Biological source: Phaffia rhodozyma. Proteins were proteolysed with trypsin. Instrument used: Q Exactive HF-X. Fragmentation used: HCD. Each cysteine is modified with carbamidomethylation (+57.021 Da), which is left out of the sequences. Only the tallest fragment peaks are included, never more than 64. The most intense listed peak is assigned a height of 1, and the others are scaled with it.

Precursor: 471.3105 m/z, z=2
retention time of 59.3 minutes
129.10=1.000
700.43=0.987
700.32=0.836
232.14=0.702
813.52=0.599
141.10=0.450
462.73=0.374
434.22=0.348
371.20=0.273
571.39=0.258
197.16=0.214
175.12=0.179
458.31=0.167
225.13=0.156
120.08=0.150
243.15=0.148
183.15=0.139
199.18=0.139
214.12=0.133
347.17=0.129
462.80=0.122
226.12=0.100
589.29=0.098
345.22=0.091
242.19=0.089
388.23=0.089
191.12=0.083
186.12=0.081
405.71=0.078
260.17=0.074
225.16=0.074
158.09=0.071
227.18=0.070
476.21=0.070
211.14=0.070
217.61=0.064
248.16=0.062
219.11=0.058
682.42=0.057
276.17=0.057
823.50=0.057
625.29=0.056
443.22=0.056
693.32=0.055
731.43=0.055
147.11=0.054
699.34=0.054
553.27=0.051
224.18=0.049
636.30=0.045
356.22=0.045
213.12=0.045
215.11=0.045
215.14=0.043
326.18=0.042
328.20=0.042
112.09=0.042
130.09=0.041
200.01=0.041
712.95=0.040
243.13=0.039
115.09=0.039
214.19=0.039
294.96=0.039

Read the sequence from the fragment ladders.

The precursor, m/z 471.3105 with charge state 2+, has neutral mass 940.606 Da.

From the C-terminus, the y series, with water plus one proton (19.018) as its origin:
y1 175.12: +156.10 = R
y2 232.14: +57.02 = G
y3 345.22: +113.08 = L/I
y4 458.31: +113.09 = L/I
y5 571.39: +113.08 = L/I
y6 700.43: +129.04 = E
y7 813.52: +113.09 = L/I
Interval from the last y ion to the full peptide (MH+): 128.09 = K

KIELLLGR is the matched peptide, and its calculated mass is 940.607 Da. Telling L from I takes more than these masses.

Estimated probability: 0.99
Ion assignments:
112.09,Imm-R-NH3
158.09,y1-NH3
175.12,y1
214.19,a2
215.11,y2-NH3
224.18,b2-H2O
225.16,b2-NH3
232.14,y2
242.19,b2
328.20,y3-NH3
345.22,y3
356.22,internal IEL
458.31,y4
462.80,precursor-NH3++
571.39,y5
682.42,y6-H2O
700.43,y6
813.52,y7